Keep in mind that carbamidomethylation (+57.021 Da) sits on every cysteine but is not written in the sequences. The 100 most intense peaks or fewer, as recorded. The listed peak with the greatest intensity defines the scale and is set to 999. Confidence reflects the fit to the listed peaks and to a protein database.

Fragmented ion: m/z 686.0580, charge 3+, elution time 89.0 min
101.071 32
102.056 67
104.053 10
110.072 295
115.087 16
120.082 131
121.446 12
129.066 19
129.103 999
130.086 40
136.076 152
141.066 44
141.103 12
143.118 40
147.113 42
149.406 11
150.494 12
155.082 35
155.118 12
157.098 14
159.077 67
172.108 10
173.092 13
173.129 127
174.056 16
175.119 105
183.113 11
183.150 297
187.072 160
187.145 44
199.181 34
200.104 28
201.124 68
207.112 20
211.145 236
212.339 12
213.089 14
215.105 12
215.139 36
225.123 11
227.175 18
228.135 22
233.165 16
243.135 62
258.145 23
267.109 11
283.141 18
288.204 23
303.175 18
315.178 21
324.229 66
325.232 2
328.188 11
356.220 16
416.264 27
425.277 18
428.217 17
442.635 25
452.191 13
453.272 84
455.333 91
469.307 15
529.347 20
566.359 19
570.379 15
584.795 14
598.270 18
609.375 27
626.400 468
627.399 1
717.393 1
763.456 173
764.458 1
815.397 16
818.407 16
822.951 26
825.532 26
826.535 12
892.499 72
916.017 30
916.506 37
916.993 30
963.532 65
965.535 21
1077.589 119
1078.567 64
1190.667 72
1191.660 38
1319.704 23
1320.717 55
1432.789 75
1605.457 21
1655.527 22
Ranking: {"GEVKPILEINAEHPILQR": "99%"}
Formula: C92H154N26O27
Theoretical neutral mass: 2055.1477 Da
Precursor error: +2.2 ppm
Share of listed intensity explained: 39%
Bond coverage: 13 of 17
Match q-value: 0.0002
Measured neutral mass: 2055.152 Da
Assigned peaks:
101.071	imm(Q)
102.056	imm(E)
110.072	imm(H)
159.077	a2
175.119	y1
187.072	b2
258.145	a3
303.175	y2
324.229	PIL internal
325.232	PIL internal 13C
356.220	ILE internal
416.264	y3
428.217	EINA internal
452.191	NAEH internal
453.272	PILE internal
469.307	ILEI internal
529.347	y4
566.359	PILEI internal
609.375	y5-NH3
626.400	y5
627.399	y5 13C
763.456	y6
764.458	y6 13C
892.499	y7
963.532	y8
1077.589	y9
1190.667	y10
1319.704	y11
1432.789	y12

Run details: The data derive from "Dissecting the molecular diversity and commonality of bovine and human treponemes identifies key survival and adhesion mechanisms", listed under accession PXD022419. Conditions of this sample: organism: Treponema sp. T19; material: cell pellet. The digestion used trypsin. The spectra were recorded on Q Exactive.